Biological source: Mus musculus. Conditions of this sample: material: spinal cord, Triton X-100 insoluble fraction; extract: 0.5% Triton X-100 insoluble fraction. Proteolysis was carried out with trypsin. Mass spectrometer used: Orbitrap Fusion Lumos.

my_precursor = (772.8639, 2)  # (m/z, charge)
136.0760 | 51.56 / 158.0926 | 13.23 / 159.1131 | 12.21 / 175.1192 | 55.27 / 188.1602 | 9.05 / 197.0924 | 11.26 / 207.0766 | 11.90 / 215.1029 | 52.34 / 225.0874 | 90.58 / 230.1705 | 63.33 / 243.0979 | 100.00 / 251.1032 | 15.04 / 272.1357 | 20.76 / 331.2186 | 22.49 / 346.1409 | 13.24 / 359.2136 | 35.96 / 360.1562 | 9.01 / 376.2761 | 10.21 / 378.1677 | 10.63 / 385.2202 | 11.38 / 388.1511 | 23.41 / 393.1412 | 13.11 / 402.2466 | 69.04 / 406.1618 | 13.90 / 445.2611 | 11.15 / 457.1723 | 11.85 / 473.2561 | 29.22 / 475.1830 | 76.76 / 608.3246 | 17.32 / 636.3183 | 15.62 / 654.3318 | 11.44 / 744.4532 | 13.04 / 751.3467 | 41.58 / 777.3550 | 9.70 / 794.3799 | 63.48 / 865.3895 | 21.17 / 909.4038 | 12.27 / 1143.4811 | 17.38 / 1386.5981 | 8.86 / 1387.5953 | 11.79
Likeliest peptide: [TMT6plex]-ENYN[Deamidated]NYDLNR (99%)
Elemental formula: C63[13C]4H98N17[15N]O24; Precursor error: +1.7 ppm; Explained intensity: 54%; Bond coverage: 7 of 9; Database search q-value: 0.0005; Source protein: Carboxypeptidase M (Cpm, Q80V42); Residues the ladder does not order: Y6-D7, L8-N9
Annotation: 402.2466 -> y(3) | 794.3799 -> y(6) | 230.1705 -> cleaved tag | 175.1192 -> y(1) | 136.0760 -> immonium Y | 751.3467 -> b(4) | 359.2136 -> b(1) | 473.2561 -> b(2) | 331.2186 -> a(1) | 865.3895 -> b(5) | 272.1357 -> y(2)-NH3 | 1143.4811 -> b(7) | 608.3246 -> a(3) | 636.3183 -> b(3) | 158.0926 -> y(1)-NH3 | 393.1412 -> int. NYN[Deamidated] | 909.4038 -> y(7) | 385.2202 -> y(3)-NH3 | 445.2611 -> a(2) | 777.3550 -> y(6)-NH3